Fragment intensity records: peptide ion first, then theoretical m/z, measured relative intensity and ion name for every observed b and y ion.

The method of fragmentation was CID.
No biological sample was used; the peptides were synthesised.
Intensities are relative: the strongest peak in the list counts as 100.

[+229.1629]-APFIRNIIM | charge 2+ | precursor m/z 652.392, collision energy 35
1003.5757; 100 <y8>
577.8660; 98 <b8++>
301.2073; 35 <b1>
521.3240; 34 <b7++>
464.7820; 21 <b6++>
407.7605; 15 <b5++>
545.3285; 11 <b3>
658.4125; 10 <b4>
1041.6406; 6 <b7>
490.2694; 4 <y4>
263.1424; 3 <y2>
502.2915; 3 <y8++>
646.3705; 3 <y5>
759.4545; 2 <y6>
814.5137; 2 <b5>
906.5229; 2 <y7>
1154.7247; 2 <b8>

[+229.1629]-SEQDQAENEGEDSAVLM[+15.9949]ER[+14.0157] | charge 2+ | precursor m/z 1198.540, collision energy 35
689.3303; 100 <b4>
1561.6451; 79 <b12>
835.4342; 48 <y7>
1260.5542; 39 <b9>
1017.4686; 36 <b7>
1136.5253; 28 <y10>
817.3889; 22 <b5>
1707.7490; 22 <y15>
1131.5116; 17 <b8>
888.4260; 16 <b6>
1379.6107; 16 <y12>
1446.6182; 16 <b11>
690.3090; 13 <y12++>
950.4612; 12 <y8>
1818.7827; 12 <b15>
1508.6533; 9 <y13>
1579.6904; 9 <y14>
446.2448; 8 <b2>
574.3034; 7 <b3>
1719.7144; 7 <b14>
1931.8668; 7 <b16>
1265.5677; 6 <y11>
1317.5756; 5 <b10>
1648.6771; 3 <b13>
1822.7760; 3 <y16>
1950.8346; 3 <y17>
578.2966; 2 <y4>
677.3651; 2 <y5>
748.4022; 2 <y6>
754.8303; 2 <y13++>
1079.5038; 2 <y9>
465.2126; 1 <y3>

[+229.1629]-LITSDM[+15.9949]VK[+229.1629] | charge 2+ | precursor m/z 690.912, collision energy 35
759.4450; 100 <b5>
622.3796; 60 <y3>
376.2757; 55 <y1>
343.2543; 48 <b1>
456.3383; 45 <b2>
1038.5703; 42 <y7>
925.4862; 39 <y6>
557.3860; 26 <b3>
1005.5488; 22 <b7>
519.7888; 19 <y7++>
824.4385; 18 <y5>
644.4180; 13 <b4>
737.4065; 12 <y4>
475.3441; 9 <y2>
906.4804; 8 <b6>
463.2467; 2 <y6++>

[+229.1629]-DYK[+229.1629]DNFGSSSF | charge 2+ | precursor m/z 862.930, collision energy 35
980.5453; 100 <b4>
780.3907; 58 <b10++>
745.3151; 25 <y7>
693.3587; 22 <b8++>
345.1971; 18 <b1>
736.8748; 18 <b9++>
1380.6633; 18 <y10>
649.8427; 16 <b7++>
547.7978; 12 <b5++>
621.3320; 12 <b6++>
1094.5883; 7 <b5>
631.2722; 6 <y6>
508.2605; 4 <b2>
484.2038; 3 <y5>
865.5184; 3 <b3>
1217.6000; 3 <y9>
1241.6566; 1 <b6>

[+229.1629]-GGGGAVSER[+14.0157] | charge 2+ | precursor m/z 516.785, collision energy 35
844.4362; 100 <b8>
189.1346; 50 <y1>
628.3616; 48 <b6>
529.2932; 39 <b5>
715.3936; 34 <b7>
746.3792; 16 <y8>
504.2776; 13 <y4>
458.2561; 11 <b4>
401.2346; 10 <b3>
632.3362; 10 <y6>
287.1917; 9 <b1>
318.1772; 8 <y2>
689.3577; 7 <y7>
344.2131; 6 <b2>
405.2092; 5 <y3>
575.3148; 4 <y5>
288.1610; 3 <y5++>
345.1825; 2 <y7++>

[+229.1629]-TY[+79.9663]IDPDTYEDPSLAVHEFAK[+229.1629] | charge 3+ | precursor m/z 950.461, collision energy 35
918.4725; 100 <y14++>
1024.5123; 20 <y16++>
802.3586; 18 <b4>
664.3822; 13 <y10++>
860.4828; 13 <y5>
376.2757; 11 <y1>
899.4113; 8 <b5>
723.4238; 7 <y4>
1522.6188; 7 <b10>
594.3813; 6 <y3>
1014.4382; 5 <b6>
1030.5883; 4 <y7>
1128.5010; 4 <b17++>
1327.7572; 4 <y10>
447.3128; 3 <y2>
687.3316; 3 <b3>
786.4170; 3 <y12++>
867.9487; 3 <y13++>
959.5512; 3 <y6>
1063.9797; 3 <b16++>
1143.6724; 3 <y8>
1237.5537; 3 <b19++>
430.7450; 2 <y5++>
574.2476; 2 <b2>
721.8957; 2 <y11++>
1082.0258; 2 <y17++>
1115.4860; 2 <b7>
1138.5679; 2 <y18++>
1202.0352; 2 <b18++>
1230.7043; 2 <y9>
1407.5919; 2 <b9>
1442.7841; 2 <y11>
480.2792; 1 <y6++>
515.7978; 1 <y7++>
572.3398; 1 <y8++>
615.8558; 1 <y9++>
975.9860; 1 <y15++>
1571.8267; 1 <y12>

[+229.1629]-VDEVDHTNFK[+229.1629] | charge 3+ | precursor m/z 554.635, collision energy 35
513.2587; 100 <b7++>
637.3871; 98 <y3>
787.4035; 92 <b5>
523.3442; 68 <y2>
462.7349; 66 <b6++>
738.4348; 64 <y4>
376.2757; 42 <y1>
438.2505; 42 <y5++>
444.2656; 31 <b2>
570.2802; 31 <b8++>
573.3082; 29 <b3>
643.8144; 22 <b9++>
609.8195; 18 <y8++>
545.2982; 16 <y7++>
672.3766; 15 <b4>
924.4624; 11 <b6>
495.7639; 10 <y6++>
369.7210; 5 <y4++>
329.2386; 4 <b1>
667.3329; 3 <y9++>
875.4937; 2 <y5>
262.1757; 1 <y2++>

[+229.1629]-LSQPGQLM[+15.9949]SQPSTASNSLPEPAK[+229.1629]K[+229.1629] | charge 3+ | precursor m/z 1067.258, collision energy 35
1127.7189; 100 <y6>
1315.6877; 52 <b10>
943.0434; 45 <y14++>
558.3448; 38 <b3>
564.3631; 38 <y6++>
901.6235; 29 <y4>
1321.7148; 29 <y21++>
451.3154; 21 <y4++>
953.5618; 19 <b7>
664.4211; 17 <y8++>
840.4777; 14 <b6>
1100.5972; 10 <b8>
1412.7405; 10 <b11>
764.9586; 7 <y10++>
1240.8030; 7 <y7>
1327.8350; 7 <y8>
1429.2601; 7 <y23++>
1528.9099; 7 <y10>
1885.0795; 7 <y14>
376.2757; 5 <y1>
430.2863; 5 <b2>
620.9051; 5 <y7++>
712.4191; 5 <b5>
800.4772; 5 <y11++>
1007.0727; 5 <y15++>
1030.6661; 5 <y5>
1187.6292; 5 <b9>
1441.8779; 5 <y9>
1599.9470; 5 <y11>
1671.8573; 5 <b14>
721.4426; 2 <y9++>
733.5336; 2 <y2>
1180.6484; 2 <y18++>
1499.7726; 2 <b12>
1600.8202; 2 <b13>

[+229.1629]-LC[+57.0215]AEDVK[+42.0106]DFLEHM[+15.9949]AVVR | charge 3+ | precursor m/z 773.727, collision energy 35
917.4600; 100 <b6>
818.3916; 73 <b5>
728.3872; 61 <y6>
1202.5924; 57 <b8>
751.3952; 56 <y12++>
857.4298; 54 <y7>
1073.0315; 49 <b16++>
1023.4973; 40 <b15++>
559.2948; 35 <y9++>
970.5139; 29 <y8>
591.3283; 26 <y5>
703.3646; 26 <b4>
864.9269; 25 <b12++>
444.2929; 24 <y4>
544.2864; 24 <b7++>
938.4446; 24 <b13++>
701.8610; 23 <y11++>
731.8761; 21 <b10++>
1087.5656; 21 <b7>
973.9631; 19 <b14++>
1232.6093; 18 <y10>
675.3340; 16 <b9++>
616.8082; 15 <y10++>
364.6972; 14 <y6++>
1117.5823; 14 <y9>
1591.7875; 14 <b11>
601.7999; 13 <b8++>
1349.6609; 13 <b9>
485.7606; 11 <y8++>
988.9639; 11 <y16++>
274.1874; 10 <y2>
343.2543; 9 <b1>
574.3220; 9 <b3>
373.2558; 8 <y3>
503.2849; 8 <b2>
908.9485; 7 <y15++>
1462.7449; 7 <b10>
808.9087; 6 <y13++>
429.2185; 5 <y7++>
873.4300; 5 <y14++>
796.3974; 4 <b11++>
1402.7147; 3 <y11>

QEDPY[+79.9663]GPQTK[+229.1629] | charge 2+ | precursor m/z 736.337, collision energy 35
550.2729; 100 <y7++>
1099.5387; 33 <y7>
759.4562; 29 <y5>
607.7864; 26 <y8++>
702.4348; 15 <y4>
477.3234; 12 <y2>
376.2757; 10 <y1>
373.1354; 6 <b3>
672.3077; 5 <y9++>
713.2178; 5 <b5>
1214.5656; 4 <y8>
605.3820; 2 <y3>
1002.4859; 2 <y6>
1096.3983; 2 <b9>
258.1085; 1 <b2>

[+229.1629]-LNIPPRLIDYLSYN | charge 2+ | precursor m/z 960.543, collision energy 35
631.3951; 100 <b9++>
812.9849; 35 <b12++>
769.4688; 31 <b11++>
570.3813; 26 <b3>
1350.7052; 23 <y11>
457.2972; 18 <b2>
894.5165; 16 <b13++>
1261.7830; 16 <b9>
712.9268; 14 <b10++>
343.2543; 6 <b1>
573.8817; 4 <b8++>
920.5879; 4 <b6>
1424.8463; 4 <b10>
1537.9304; 4 <b11>
1577.8323; 4 <y13>
659.3035; 3 <y5>
675.8563; 3 <y11++>
887.4146; 3 <y7>
1146.7560; 3 <b8>
1463.7893; 3 <y12>
1033.6720; 2 <b7>
1253.6525; 2 <y10>
1624.9624; 2 <b12>
517.3396; 1 <b7++>
578.8035; 1 <y9++>
667.4340; 1 <b4>
732.3983; 1 <y12++>
774.3304; 1 <y6>